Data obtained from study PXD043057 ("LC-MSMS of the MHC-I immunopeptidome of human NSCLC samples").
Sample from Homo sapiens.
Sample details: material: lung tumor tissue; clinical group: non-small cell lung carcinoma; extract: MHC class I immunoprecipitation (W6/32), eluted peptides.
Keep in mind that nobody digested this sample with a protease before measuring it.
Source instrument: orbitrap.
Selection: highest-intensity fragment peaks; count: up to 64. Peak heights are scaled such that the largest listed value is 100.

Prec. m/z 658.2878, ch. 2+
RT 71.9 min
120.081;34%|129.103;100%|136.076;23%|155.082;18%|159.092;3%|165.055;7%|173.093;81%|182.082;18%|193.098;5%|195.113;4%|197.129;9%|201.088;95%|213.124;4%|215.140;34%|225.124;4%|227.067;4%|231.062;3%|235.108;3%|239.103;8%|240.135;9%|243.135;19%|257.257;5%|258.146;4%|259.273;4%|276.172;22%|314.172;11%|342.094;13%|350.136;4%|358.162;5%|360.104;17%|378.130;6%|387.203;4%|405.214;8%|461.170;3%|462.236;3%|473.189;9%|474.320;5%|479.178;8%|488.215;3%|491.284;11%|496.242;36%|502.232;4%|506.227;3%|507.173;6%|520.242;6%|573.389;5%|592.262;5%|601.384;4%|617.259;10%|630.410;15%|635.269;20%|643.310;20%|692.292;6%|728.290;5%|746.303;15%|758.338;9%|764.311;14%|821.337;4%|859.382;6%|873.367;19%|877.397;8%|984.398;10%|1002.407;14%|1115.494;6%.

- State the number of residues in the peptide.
  11 residues.

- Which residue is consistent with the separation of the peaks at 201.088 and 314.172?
  They sit 113.084 apart, and that matches leucine or isoleucine (L/I) (residue mass 113.084).

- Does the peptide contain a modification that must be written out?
  None.

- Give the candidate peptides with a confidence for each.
  1. AELEDDFKEGY | 99%

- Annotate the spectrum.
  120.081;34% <imm(F)>|129.103;100% <?>|136.076;23% <imm(Y)>|155.082;18% <?>|159.092;3% <?>|165.055;7% <?>|173.093;81% <a2>|182.082;18% <y1>|193.098;5% <?>|195.113;4% <?>|197.129;9% <?>|201.088;95% <b2>|213.124;4% <?>|215.140;34% <int. EL-CO>|225.124;4% <int. EL-H2O>|227.067;4% <?>|231.062;3% <int. DD>|235.108;3% <?>|239.103;8% <y2>|240.135;9% <int. KE-H2O>|243.135;19% <int. EL>|257.257;5% <?>|258.146;4% <int. KE>|259.273;4% <?>|276.172;22% <int. FK>|314.172;11% <b3>|342.094;13% <int. EDD-H2O>|350.136;4% <y3-H2O>|358.162;5% <int. LED>|360.104;17% <int. EDD>|378.130;6% <int. DDF>|387.203;4% <int. FKE-H2O>|405.214;8% <int. FKE>|461.170;3% <?>|462.236;3% <int. FKEG>|473.189;9% <int. LEDD>|474.320;5% <?>|479.178;8% <?>|488.215;3% <?>|491.284;11% <?>|496.242;36% <y4>|502.232;4% <?>|506.227;3% <int. DDFK>|507.173;6% <int. EDDF>|520.242;6% <int. DFKE>|573.389;5% <?>|592.262;5% <?>|601.384;4% <?>|617.259;10% <?>|630.410;15% <?>|635.269;20% <?>|643.310;20% <y5>|692.292;6% <?>|728.290;5% <?>|746.303;15% <?>|758.338;9% <y6>|764.311;14% <?>|821.337;4% <?>|859.382;6% <?>|873.367;19% <y7>|877.397;8% <?>|984.398;10% <y8-H2O>|1002.407;14% <y8>|1115.494;6% <y9>.

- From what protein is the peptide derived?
  Interleukin-32 (IL32, P24001), residues 90 to 100.

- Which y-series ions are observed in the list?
  y1, y2, y4, y5, y6, y7, y8 and y9.